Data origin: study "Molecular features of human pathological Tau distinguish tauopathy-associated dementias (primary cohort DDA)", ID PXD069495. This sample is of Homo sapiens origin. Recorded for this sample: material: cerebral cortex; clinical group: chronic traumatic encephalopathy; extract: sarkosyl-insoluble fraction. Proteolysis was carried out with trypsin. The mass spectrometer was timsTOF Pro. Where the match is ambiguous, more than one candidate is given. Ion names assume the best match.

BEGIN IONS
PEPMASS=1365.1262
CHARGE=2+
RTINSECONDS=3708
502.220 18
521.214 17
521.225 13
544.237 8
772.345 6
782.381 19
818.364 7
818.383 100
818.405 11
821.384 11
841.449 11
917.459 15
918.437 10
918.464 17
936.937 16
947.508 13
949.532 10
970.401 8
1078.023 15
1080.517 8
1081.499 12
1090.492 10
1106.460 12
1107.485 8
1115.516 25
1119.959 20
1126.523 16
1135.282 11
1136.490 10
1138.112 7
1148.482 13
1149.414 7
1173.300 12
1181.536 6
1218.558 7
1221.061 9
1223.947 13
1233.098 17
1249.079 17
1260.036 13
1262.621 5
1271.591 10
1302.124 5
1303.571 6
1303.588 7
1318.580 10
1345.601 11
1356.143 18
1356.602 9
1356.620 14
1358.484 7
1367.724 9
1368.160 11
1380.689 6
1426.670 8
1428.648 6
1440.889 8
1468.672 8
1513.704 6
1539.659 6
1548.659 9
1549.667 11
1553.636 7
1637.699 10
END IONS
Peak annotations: 521.214 -> y4, 818.383 -> y7 +PTV, 917.459 -> y8 +V, 1080.517 -> y9 +Y, 1426.670 -> y13, 1513.704 -> y14 +S, 821.384 -> y15++ +Q, 1126.523 -> y21++, 1303.588 -> b13, 1356.143 -> prec-H2O++, 1356.602 -> prec-NH3++, 918.464 -> y8 isotope
Plausible peptides:
* FSVSGTGTTYSQSSASTYVPTVC(+71.04)N(+0.98)GR - probable, 85%
PTMs: propionamide on C23 and deamidation on N24
Formula: C115H177N31O44S
Mass error: +3.4 ppm
Share of listed intensity explained: 30%
Bonds covered: 8 of 25
Protein: Metabotropic glutamate receptor 3 (GRM3, Q14832)
Residues: 844-869
Observed mass: 2728.238 Da